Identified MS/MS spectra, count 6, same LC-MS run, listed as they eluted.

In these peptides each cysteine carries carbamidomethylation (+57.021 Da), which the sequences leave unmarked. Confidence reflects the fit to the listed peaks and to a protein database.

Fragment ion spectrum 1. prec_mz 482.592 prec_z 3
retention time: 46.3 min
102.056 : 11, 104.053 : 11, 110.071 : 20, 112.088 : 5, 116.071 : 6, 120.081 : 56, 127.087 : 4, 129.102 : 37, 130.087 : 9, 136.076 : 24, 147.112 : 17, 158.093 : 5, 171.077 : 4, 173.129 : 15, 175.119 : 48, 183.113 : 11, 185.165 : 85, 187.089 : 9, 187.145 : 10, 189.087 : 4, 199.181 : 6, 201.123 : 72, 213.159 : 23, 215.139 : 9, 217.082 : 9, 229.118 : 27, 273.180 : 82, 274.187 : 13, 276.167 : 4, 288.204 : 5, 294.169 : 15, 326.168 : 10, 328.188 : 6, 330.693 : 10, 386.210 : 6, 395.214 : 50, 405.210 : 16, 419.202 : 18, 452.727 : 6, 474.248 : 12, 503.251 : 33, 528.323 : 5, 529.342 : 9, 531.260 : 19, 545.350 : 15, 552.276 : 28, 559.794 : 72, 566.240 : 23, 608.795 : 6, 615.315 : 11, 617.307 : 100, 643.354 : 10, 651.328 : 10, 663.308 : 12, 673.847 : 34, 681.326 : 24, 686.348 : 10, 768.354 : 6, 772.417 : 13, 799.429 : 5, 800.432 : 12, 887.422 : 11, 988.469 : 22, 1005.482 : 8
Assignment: VLDITDEDIRTR (0.99)
Elemental formula: C60H104N18O23
Monoisotopic mass: 1444.7522 Da
Intensity explained: 61%
Cleavages seen: 10 of 11
Assignments:
102.056 : 11 <imm E>, 104.053 : 11 <?>, 110.071 : 20 <?>, 112.088 : 5 <imm R-NH3>, 116.071 : 6 <?>, 120.081 : 56 <?>, 127.087 : 4 <?>, 129.102 : 37 <?>, 130.087 : 9 <?>, 136.076 : 24 <?>, 147.112 : 17 <?>, 158.093 : 5 <y(1)-NH3>, 171.077 : 4 <?>, 173.129 : 15 <?>, 175.119 : 48 <y(1)>, 183.113 : 11 <?>, 185.165 : 85 <a(2)>, 187.089 : 9 <?>, 187.145 : 10 <internal-IT-CO>, 189.087 : 4 <internal-TD-CO>, 199.181 : 6 <?>, 201.123 : 72 <internal-LD-CO>, 213.159 : 23 <b(2)>, 215.139 : 9 <internal-IT>, 217.082 : 9 <internal-TD>, 229.118 : 27 <internal-LD>, 273.180 : 82 <y(4)^2>, 274.187 : 13 <?>, 276.167 : 4 <y(2)>, 288.204 : 5 <?>, 294.169 : 15 <?>, 326.168 : 10 <?>, 328.188 : 6 <b(3)>, 330.693 : 10 <y(5)^2>, 386.210 : 6 <y(6)-H2O^2>, 395.214 : 50 <y(6)^2>, 405.210 : 16 <?>, 419.202 : 18 <?>, 452.727 : 6 <y(7)^2>, 474.248 : 12 <?>, 503.251 : 33 <y(8)^2>, 528.323 : 5 <y(4)-NH3>, 529.342 : 9 <?>, 531.260 : 19 <?>, 545.350 : 15 <y(4)>, 552.276 : 28 <?>, 559.794 : 72 <y(9)^2>, 566.240 : 23 <?>, 608.795 : 6 <y(10)-NH3^2>, 615.315 : 11 <?>, 617.307 : 100 <y(10)^2>, 643.354 : 10 <y(5)-NH3>, 651.328 : 10 <?>, 663.308 : 12 <?>, 673.847 : 34 <y(11)^2>, 681.326 : 24 <?>, 686.348 : 10 <?>, 768.354 : 6 <?>, 772.417 : 13 <?>, 799.429 : 5 <?>, 800.432 : 12 <?>, 887.422 : 11 <y(7)-NH3>, 988.469 : 22 <y(8)-NH3>, 1005.482 : 8 <?>

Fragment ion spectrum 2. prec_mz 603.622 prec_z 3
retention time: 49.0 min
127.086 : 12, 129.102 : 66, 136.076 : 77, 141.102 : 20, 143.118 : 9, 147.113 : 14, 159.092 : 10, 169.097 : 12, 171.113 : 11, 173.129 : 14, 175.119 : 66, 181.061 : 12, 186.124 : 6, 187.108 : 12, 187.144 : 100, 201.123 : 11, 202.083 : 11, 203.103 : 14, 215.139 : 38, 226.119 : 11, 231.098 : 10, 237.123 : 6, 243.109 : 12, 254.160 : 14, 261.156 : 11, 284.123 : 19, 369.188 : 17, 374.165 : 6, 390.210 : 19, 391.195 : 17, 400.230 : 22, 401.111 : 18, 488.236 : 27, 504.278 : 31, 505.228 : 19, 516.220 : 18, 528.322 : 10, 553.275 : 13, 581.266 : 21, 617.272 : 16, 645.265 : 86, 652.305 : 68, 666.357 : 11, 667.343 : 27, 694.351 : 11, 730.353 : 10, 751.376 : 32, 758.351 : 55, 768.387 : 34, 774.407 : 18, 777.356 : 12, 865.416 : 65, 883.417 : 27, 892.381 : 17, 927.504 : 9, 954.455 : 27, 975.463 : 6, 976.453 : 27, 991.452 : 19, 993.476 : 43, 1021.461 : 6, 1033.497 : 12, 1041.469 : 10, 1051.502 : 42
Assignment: RPDM[+15.9949]ELPADTYLTDR (0.99)
Elemental formula: C76H121N21O28S
Monoisotopic mass: 1807.8411 Da
Intensity explained: 58%
Cleavages seen: 12 of 14
Organism: Dreissena polymorpha
Assignments:
127.086 : 12 <?>, 129.102 : 66 <?>, 136.076 : 77 <imm Y>, 141.102 : 20 <internal-PA-CO>, 143.118 : 9 <?>, 147.113 : 14 <?>, 159.092 : 10 <?>, 169.097 : 12 <internal-PA>, 171.113 : 11 <?>, 173.129 : 14 <?>, 175.119 : 66 <y(1)>, 181.061 : 12 <?>, 186.124 : 6 <?>, 187.108 : 12 <?>, 187.144 : 100 <internal-LT-CO>, 201.123 : 11 <?>, 202.083 : 11 <?>, 203.103 : 14 <?>, 215.139 : 38 <internal-LT>, 226.119 : 11 <?>, 231.098 : 10 <?>, 237.123 : 6 <?>, 243.109 : 12 <?>, 254.160 : 14 <b(2)>, 261.156 : 11 <?>, 284.123 : 19 <internal-PAD>, 369.188 : 17 <b(3)>, 374.165 : 6 <y(3)-NH3>, 390.210 : 19 <?>, 391.195 : 17 <y(3)>, 400.230 : 22 <?>, 401.111 : 18 <?>, 488.236 : 27 <?>, 504.278 : 31 <y(4)>, 505.228 : 19 <?>, 516.220 : 18 <b(4)>, 528.322 : 10 <?>, 553.275 : 13 <?>, 581.266 : 21 <b(5)-CH4SO>, 617.272 : 16 <a(5)>, 645.265 : 86 <b(5)>, 652.305 : 68 <?>, 666.357 : 11 <?>, 667.343 : 27 <y(5)>, 694.351 : 11 <b(6)-CH4SO>, 730.353 : 10 <a(6)>, 751.376 : 32 <?>, 758.351 : 55 <b(6)>, 768.387 : 34 <y(6)>, 774.407 : 18 <?>, 777.356 : 12 <?>, 865.416 : 65 <y(7)-H2O>, 883.417 : 27 <y(7)>, 892.381 : 17 <?>, 927.504 : 9 <?>, 954.455 : 27 <y(8)>, 975.463 : 6 <?>, 976.453 : 27 <?>, 991.452 : 19 <?>, 993.476 : 43 <?>, 1021.461 : 6 <?>, 1033.497 : 12 <y(9)-H2O>, 1041.469 : 10 <b(9)>, 1051.502 : 42 <y(9)>

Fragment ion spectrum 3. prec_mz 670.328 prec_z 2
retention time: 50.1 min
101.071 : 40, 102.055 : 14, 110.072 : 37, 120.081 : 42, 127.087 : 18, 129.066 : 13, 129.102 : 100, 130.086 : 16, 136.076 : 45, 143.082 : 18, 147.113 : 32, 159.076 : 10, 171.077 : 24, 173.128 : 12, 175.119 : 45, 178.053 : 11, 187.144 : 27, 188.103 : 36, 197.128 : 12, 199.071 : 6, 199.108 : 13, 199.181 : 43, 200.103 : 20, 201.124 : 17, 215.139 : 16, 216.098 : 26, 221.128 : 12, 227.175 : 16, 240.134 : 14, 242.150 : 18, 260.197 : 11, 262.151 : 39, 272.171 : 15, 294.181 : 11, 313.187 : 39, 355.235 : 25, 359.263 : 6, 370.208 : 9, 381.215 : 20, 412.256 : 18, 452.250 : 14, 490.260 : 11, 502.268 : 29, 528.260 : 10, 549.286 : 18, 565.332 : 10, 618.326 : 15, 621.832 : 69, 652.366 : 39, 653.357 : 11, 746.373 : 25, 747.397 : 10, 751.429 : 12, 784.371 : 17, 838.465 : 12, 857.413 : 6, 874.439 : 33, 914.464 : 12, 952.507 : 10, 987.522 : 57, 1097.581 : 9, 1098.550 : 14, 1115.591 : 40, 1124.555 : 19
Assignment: NTGDNSVSLASFK (0.99)
Elemental formula: C56H90N16O22
Monoisotopic mass: 1338.6416 Da
Intensity explained: 28%
Cleavages seen: 10 of 12
Organism: Dreissena polymorpha
Assignments:
101.071 : 40 <?>, 102.055 : 14 <?>, 110.072 : 37 <?>, 120.081 : 42 <imm F>, 127.087 : 18 <?>, 129.066 : 13 <?>, 129.102 : 100 <y(1)-H2O>, 130.086 : 16 <y(1)-NH3>, 136.076 : 45 <?>, 143.082 : 18 <?>, 147.113 : 32 <y(1)>, 159.076 : 10 <?>, 171.077 : 24 <?>, 173.128 : 12 <?>, 175.119 : 45 <?>, 178.053 : 11 <?>, 187.144 : 27 <?>, 188.103 : 36 <a(2)>, 197.128 : 12 <?>, 199.071 : 6 <b(2)-NH3>, 199.108 : 13 <?>, 199.181 : 43 <?>, 200.103 : 20 <?>, 201.124 : 17 <?>, 215.139 : 16 <?>, 216.098 : 26 <b(2)>, 221.128 : 12 <?>, 227.175 : 16 <?>, 240.134 : 14 <?>, 242.150 : 18 <?>, 260.197 : 11 <?>, 262.151 : 39 <?>, 272.171 : 15 <?>, 294.181 : 11 <y(2)>, 313.187 : 39 <?>, 355.235 : 25 <?>, 359.263 : 6 <?>, 370.208 : 9 <?>, 381.215 : 20 <y(3)>, 412.256 : 18 <?>, 452.250 : 14 <y(4)>, 490.260 : 11 <?>, 502.268 : 29 <?>, 528.260 : 10 <?>, 549.286 : 18 <?>, 565.332 : 10 <y(5)>, 618.326 : 15 <?>, 621.832 : 69 <?>, 652.366 : 39 <y(6)>, 653.357 : 11 <?>, 746.373 : 25 <?>, 747.397 : 10 <?>, 751.429 : 12 <y(7)>, 784.371 : 17 <?>, 838.465 : 12 <y(8)>, 857.413 : 6 <?>, 874.439 : 33 <?>, 914.464 : 12 <?>, 952.507 : 10 <y(9)>, 987.522 : 57 <?>, 1097.581 : 9 <?>, 1098.550 : 14 <?>, 1115.591 : 40 <?>, 1124.555 : 19 <y(11)>

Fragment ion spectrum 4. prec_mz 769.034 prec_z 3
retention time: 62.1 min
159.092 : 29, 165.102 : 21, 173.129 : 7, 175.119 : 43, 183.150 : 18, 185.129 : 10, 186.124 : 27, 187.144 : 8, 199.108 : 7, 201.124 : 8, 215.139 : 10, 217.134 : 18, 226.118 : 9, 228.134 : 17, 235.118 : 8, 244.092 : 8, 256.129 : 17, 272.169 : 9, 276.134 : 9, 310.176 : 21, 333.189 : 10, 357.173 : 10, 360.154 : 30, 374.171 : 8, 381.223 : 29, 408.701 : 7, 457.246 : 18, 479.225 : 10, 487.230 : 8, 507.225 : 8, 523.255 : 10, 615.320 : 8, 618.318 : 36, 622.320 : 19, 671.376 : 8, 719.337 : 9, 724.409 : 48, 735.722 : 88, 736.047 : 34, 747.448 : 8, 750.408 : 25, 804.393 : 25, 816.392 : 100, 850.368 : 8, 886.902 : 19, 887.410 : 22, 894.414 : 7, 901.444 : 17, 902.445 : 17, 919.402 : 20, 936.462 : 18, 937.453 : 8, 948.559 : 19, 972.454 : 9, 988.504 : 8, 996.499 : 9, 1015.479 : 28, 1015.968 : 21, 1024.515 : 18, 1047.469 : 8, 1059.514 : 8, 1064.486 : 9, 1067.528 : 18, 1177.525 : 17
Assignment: GKWDKPFEASNTQPFDFYK (0.99)
Elemental formula: C109H149N25O31
Monoisotopic mass: 2304.0851 Da
Intensity explained: 26%
Cleavages seen: 10 of 18
Organism: Dreissena polymorpha
Assignments:
159.092 : 29 <imm W>, 165.102 : 21 <?>, 173.129 : 7 <?>, 175.119 : 43 <?>, 183.150 : 18 <?>, 185.129 : 10 <?>, 186.124 : 27 <b(2)>, 187.144 : 8 <?>, 199.108 : 7 <?>, 201.124 : 8 <?>, 215.139 : 10 <?>, 217.134 : 18 <?>, 226.118 : 9 <?>, 228.134 : 17 <?>, 235.118 : 8 <?>, 244.092 : 8 <?>, 256.129 : 17 <?>, 272.169 : 9 <?>, 276.134 : 9 <?>, 310.176 : 21 <y(2)>, 333.189 : 10 <?>, 357.173 : 10 <?>, 360.154 : 30 <internal-PFD>, 374.171 : 8 <internal-PFE>, 381.223 : 29 <?>, 408.701 : 7 <y(6)^2>, 457.246 : 18 <y(3)>, 479.225 : 10 <?>, 487.230 : 8 <b(4)>, 507.225 : 8 <internal-PFDF>, 523.255 : 10 <y(8)^2>, 615.320 : 8 <b(5)>, 618.318 : 36 <?>, 622.320 : 19 <?>, 671.376 : 8 <?>, 719.337 : 9 <y(5)>, 724.409 : 48 <?>, 735.722 : 88 <?>, 736.047 : 34 <?>, 747.448 : 8 <?>, 750.408 : 25 <?>, 804.393 : 25 <?>, 816.392 : 100 <y(6)>, 850.368 : 8 <?>, 886.902 : 19 <?>, 887.410 : 22 <?>, 894.414 : 7 <?>, 901.444 : 17 <?>, 902.445 : 17 <?>, 919.402 : 20 <?>, 936.462 : 18 <?>, 937.453 : 8 <?>, 948.559 : 19 <?>, 972.454 : 9 <?>, 988.504 : 8 <b(8)>, 996.499 : 9 <?>, 1015.479 : 28 <?>, 1015.968 : 21 <?>, 1024.515 : 18 <?>, 1047.469 : 8 <?>, 1059.514 : 8 <b(9)>, 1064.486 : 9 <?>, 1067.528 : 18 <?>, 1177.525 : 17 <?>

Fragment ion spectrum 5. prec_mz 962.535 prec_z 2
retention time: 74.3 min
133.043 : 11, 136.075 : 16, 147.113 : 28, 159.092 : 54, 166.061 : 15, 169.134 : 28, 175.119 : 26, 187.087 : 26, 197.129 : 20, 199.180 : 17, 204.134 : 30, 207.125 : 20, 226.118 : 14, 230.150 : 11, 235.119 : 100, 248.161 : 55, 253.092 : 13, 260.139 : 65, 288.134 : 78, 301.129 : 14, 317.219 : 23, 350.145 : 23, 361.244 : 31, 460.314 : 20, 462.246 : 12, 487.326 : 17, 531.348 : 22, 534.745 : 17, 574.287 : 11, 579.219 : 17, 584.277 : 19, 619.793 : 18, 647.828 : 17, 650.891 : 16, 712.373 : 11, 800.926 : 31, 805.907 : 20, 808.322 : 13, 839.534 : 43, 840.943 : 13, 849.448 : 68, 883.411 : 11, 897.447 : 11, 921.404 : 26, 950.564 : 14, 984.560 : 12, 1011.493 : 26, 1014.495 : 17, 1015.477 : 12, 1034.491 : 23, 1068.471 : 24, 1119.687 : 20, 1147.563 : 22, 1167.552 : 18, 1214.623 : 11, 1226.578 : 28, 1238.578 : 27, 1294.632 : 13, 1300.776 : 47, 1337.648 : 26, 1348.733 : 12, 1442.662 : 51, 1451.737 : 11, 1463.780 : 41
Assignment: ILPHDNDTGALFVAVITK (0.99)
Elemental formula: C88H142N22O26
Monoisotopic mass: 1923.0466 Da
Intensity explained: 31%
Cleavages seen: 13 of 17
Organism: Dreissena polymorpha
Assignments:
133.043 : 11 <?>, 136.075 : 16 <?>, 147.113 : 28 <y(1)>, 159.092 : 54 <?>, 166.061 : 15 <?>, 169.134 : 28 <?>, 175.119 : 26 <?>, 187.087 : 26 <?>, 197.129 : 20 <?>, 199.180 : 17 <a(2)>, 204.134 : 30 <?>, 207.125 : 20 <?>, 226.118 : 14 <?>, 230.150 : 11 <y(2)-H2O>, 235.119 : 100 <?>, 248.161 : 55 <y(2)>, 253.092 : 13 <?>, 260.139 : 65 <?>, 288.134 : 78 <?>, 301.129 : 14 <?>, 317.219 : 23 <?>, 350.145 : 23 <internal-PHD>, 361.244 : 31 <y(3)>, 460.314 : 20 <y(4)>, 462.246 : 12 <?>, 487.326 : 17 <?>, 531.348 : 22 <y(5)>, 534.745 : 17 <?>, 574.287 : 11 <b(11)^2>, 579.219 : 17 <internal-PHDND>, 584.277 : 19 <?>, 619.793 : 18 <?>, 647.828 : 17 <b(12)^2>, 650.891 : 16 <?>, 712.373 : 11 <?>, 800.926 : 31 <y(15)^2>, 805.907 : 20 <?>, 808.322 : 13 <?>, 839.534 : 43 <?>, 840.943 : 13 <y(16)-NH3^2>, 849.448 : 68 <y(16)^2>, 883.411 : 11 <?>, 897.447 : 11 <?>, 921.404 : 26 <?>, 950.564 : 14 <?>, 984.560 : 12 <?>, 1011.493 : 26 <?>, 1014.495 : 17 <?>, 1015.477 : 12 <?>, 1034.491 : 23 <b(10)>, 1068.471 : 24 <?>, 1119.687 : 20 <y(11)>, 1147.563 : 22 <b(11)>, 1167.552 : 18 <?>, 1214.623 : 11 <?>, 1226.578 : 28 <?>, 1238.578 : 27 <?>, 1294.632 : 13 <b(12)>, 1300.776 : 47 <?>, 1337.648 : 26 <?>, 1348.733 : 12 <y(13)>, 1442.662 : 51 <?>, 1451.737 : 11 <?>, 1463.780 : 41 <y(14)>

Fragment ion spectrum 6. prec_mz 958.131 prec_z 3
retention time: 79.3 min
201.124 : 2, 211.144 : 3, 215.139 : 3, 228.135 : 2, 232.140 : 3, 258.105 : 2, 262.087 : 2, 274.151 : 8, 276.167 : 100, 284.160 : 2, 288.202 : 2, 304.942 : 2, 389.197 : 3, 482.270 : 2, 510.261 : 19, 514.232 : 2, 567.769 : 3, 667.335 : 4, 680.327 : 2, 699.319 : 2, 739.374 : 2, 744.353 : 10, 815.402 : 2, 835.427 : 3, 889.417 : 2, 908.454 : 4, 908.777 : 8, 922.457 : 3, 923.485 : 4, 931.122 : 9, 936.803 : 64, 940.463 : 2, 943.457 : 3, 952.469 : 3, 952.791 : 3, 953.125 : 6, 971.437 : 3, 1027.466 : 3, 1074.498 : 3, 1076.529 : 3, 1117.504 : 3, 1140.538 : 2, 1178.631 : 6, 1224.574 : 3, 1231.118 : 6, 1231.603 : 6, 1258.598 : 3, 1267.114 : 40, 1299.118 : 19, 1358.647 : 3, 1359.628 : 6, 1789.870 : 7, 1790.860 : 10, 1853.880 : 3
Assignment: [-17.0265]-QLREM[+15.9949]QNQLQEVLEDLETERDTR (0.90)
Elemental formula: C117H194N36O46S
Monoisotopic mass: 2871.3669 Da
Intensity explained: 48%
Cleavages seen: 9 of 22
Organism: Dreissena polymorpha
Assignments:
201.124 : 2 <?>, 211.144 : 3 <?>, 215.139 : 3 <?>, 228.135 : 2 <?>, 232.140 : 3 <?>, 258.105 : 2 <?>, 262.087 : 2 <?>, 274.151 : 8 <y(4)^2>, 276.167 : 100 <y(2)>, 284.160 : 2 <?>, 288.202 : 2 <?>, 304.942 : 2 <?>, 389.197 : 3 <y(6)^2>, 482.270 : 2 <a(4)>, 510.261 : 19 <b(4)>, 514.232 : 2 <b(8)^2>, 567.769 : 3 <y(9)^2>, 667.335 : 4 <?>, 680.327 : 2 <y(11)-NH3^2>, 699.319 : 2 <b(11)^2>, 739.374 : 2 <?>, 744.353 : 10 <?>, 815.402 : 2 <?>, 835.427 : 3 <?>, 889.417 : 2 <y(7)-NH3>, 908.454 : 4 <?>, 908.777 : 8 <?>, 922.457 : 3 <?>, 923.485 : 4 <?>, 931.122 : 9 <?>, 936.803 : 64 <?>, 940.463 : 2 <?>, 943.457 : 3 <?>, 952.469 : 3 <p-NH3^3>, 952.791 : 3 <?>, 953.125 : 6 <?>, 971.437 : 3 <?>, 1027.466 : 3 <b(8)>, 1074.498 : 3 <?>, 1076.529 : 3 <?>, 1117.504 : 3 <y(9)-NH3>, 1140.538 : 2 <b(9)>, 1178.631 : 6 <?>, 1224.574 : 3 <?>, 1231.118 : 6 <?>, 1231.603 : 6 <?>, 1258.598 : 3 <?>, 1267.114 : 40 <?>, 1299.118 : 19 <b(21)^2>, 1358.647 : 3 <y(11)-H2O>, 1359.628 : 6 <y(11)-NH3>, 1789.870 : 7 <b(15)-CH4SO>, 1790.860 : 10 <b(15)-CH4SO 13C>, 1853.880 : 3 <b(15)>

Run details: Biological source: Dreissena polymorpha. The enzyme used for digestion was trypsin. Data acquired on Q Exactive.